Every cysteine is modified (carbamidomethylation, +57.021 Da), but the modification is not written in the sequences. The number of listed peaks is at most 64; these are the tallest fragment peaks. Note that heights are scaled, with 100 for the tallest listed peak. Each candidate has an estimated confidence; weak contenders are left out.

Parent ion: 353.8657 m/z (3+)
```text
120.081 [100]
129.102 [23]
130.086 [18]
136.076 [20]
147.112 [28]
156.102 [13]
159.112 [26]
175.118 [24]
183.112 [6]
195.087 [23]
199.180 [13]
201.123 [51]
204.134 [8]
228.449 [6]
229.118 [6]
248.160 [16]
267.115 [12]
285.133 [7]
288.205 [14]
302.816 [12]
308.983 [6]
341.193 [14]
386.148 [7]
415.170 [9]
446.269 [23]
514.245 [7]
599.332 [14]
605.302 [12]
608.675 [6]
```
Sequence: IDIITYHGK
Est. probability: 99%
Other contenders: none found
Modified residues: none
Molecular formula: C49H78N12O14
Precursor error: -0.7 ppm
Matched intensity: 34%
Bond coverage: 5 of 8
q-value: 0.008
Source protein: Cold-shock protein (PMI2984, B4EZZ5)
Location: 132-140
Organism: Proteus mirabilis
Peak annotations:
- 129.10: y1-H2O
- 130.09: y1-NH3
- 136.08: immonium Y
- 147.11: y1
- 201.12: a2
- 204.13: y2
- 229.12: b2
- 341.19: y3
- 605.30: y5

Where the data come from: The study covers Candida albicans and Proteus mirabilis HI4320. Sample details: strain: HI4320; medium: KBM cell culture medium; treatment: none (unconditioned medium); time: 5 h. Protease used: trypsin. These spectra were measured on Q Exactive HF.